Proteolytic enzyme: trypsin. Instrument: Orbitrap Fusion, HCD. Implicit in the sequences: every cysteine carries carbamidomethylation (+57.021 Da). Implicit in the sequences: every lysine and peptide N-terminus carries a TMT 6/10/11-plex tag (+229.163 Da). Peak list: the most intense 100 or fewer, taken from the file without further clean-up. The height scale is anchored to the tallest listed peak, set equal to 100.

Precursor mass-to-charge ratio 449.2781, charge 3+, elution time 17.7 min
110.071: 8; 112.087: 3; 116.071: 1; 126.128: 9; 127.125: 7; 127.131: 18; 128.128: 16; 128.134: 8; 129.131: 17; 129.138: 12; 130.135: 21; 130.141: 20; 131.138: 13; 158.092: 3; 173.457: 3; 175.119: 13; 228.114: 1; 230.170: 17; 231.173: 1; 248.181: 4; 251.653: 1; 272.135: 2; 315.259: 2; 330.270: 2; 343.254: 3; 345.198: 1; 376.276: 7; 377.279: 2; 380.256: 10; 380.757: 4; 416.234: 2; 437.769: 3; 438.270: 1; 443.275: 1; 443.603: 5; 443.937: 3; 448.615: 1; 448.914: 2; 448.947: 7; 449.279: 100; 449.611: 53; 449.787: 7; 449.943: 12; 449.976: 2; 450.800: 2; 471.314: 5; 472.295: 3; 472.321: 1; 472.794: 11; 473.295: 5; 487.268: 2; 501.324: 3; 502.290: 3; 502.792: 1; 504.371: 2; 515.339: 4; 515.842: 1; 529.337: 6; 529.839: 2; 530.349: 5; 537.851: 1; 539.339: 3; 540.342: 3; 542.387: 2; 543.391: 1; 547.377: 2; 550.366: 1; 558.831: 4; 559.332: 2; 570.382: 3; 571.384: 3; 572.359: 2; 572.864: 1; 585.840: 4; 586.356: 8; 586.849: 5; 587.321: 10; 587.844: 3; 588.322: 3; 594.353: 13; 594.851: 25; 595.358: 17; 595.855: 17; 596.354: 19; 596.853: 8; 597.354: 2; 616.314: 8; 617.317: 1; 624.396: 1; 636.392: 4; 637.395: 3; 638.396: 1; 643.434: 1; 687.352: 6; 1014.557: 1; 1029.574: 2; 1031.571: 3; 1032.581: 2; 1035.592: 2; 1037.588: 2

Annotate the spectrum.
imm(R-NH3) = 112.087, tag reporter = 126.128, tag reporter = 127.125, tag reporter = 127.131, tag reporter = 128.128, tag reporter = 128.134, tag reporter = 129.131, tag reporter = 129.138, tag reporter = 130.135, tag reporter = 130.141, tag reporter = 131.138, y1-NH3+ = 158.092, y1+ = 175.119, intact tag = 230.170, intact tag iso1 = 231.173, y2-NH3+ = 272.135, a1+ = 315.259, b1+ = 343.254, y4++ = 380.256, y4++ iso1 = 380.757, y5++ = 437.769, y5++ iso1 = 438.270, precursor-H2O+++ = 443.275, precursor-NH3+++ = 443.603, precursor-NH3+++ iso1 = 443.937, precursor+++ = 449.279, precursor+++ iso1 = 449.611, precursor+++ iso2 = 449.943, b2+ = 472.295, b4++ = 472.794, b4++ iso1 = 473.295, y6++ = 502.290, y6++ iso1 = 502.792, b5++ = 529.337, b5++ iso1 = 529.839, b6++ = 586.356, b3+ = 587.321, b3+ iso1 = 588.322

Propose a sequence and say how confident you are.
LEDKLNR - 99%

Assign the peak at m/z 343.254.
The ion observed at m/z 343.254 is b1+. It represents the first residue (L), charge 1+.

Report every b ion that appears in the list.
b1, b2, b3, b4, b5 and b6.

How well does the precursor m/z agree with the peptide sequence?
The m/z calculates to 449.2783, so the error is -0.5 ppm.